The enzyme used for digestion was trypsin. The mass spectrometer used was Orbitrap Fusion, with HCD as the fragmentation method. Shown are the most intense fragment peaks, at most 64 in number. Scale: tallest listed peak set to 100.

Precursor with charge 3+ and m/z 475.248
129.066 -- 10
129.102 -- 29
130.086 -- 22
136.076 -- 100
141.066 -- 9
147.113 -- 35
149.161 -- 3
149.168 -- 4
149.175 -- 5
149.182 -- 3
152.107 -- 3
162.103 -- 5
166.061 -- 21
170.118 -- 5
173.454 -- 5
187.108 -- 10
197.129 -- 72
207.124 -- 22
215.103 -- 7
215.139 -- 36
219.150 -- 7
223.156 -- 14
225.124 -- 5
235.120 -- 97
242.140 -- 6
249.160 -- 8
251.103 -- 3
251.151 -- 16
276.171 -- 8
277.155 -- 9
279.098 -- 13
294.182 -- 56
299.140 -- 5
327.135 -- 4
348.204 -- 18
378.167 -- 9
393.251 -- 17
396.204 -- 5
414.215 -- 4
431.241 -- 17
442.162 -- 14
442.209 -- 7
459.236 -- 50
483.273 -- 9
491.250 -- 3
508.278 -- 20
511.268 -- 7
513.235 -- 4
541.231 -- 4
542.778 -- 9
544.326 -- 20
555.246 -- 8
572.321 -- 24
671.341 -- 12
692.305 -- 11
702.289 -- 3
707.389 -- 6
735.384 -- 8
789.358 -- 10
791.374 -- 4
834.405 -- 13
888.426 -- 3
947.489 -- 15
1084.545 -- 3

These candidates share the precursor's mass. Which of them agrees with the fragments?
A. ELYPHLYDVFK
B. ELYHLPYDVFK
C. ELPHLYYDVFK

C.

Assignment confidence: firm, 99%
Explained peaks:
- 129.102: y(1)-H2O
- 130.086: y(1)-NH3
- 136.076: imm(Y)
- 147.113: y(1)
- 187.108: int. DV-CO
- 197.129: y(3)^2
- 207.124: int. PH-CO
- 215.103: int. DV
- 215.139: a(2)
- 223.156: int. HL-CO
- 225.124: b(2)-H2O
- 235.120: int. PH
- 251.103: int. YD-CO
- 251.151: int. HL
- 276.171: y(2)-H2O
- 277.155: y(2)-NH3
- 279.098: int. YD
- 294.182: y(2)
- 299.140: int. YY-CO
- 327.135: int. YY
- 348.204: int. LPH
- 378.167: int. YDV
- 393.251: y(3)
- 414.215: int. HLY
- 442.162: int. YYD
- 459.236: b(4)-H2O
- 491.250: y(4)-NH3
- 508.278: y(4)
- 511.268: int. PHLY
- 541.231: int. YYDV
- 542.778: y(8)^2
- 555.246: int. LYYD
- 572.321: b(5)-H2O
- 671.341: y(5)
- 735.384: b(6)-H2O
- 789.358: int. PHLYYD
- 834.405: y(6)
- 947.489: y(7)
- 1084.545: y(8)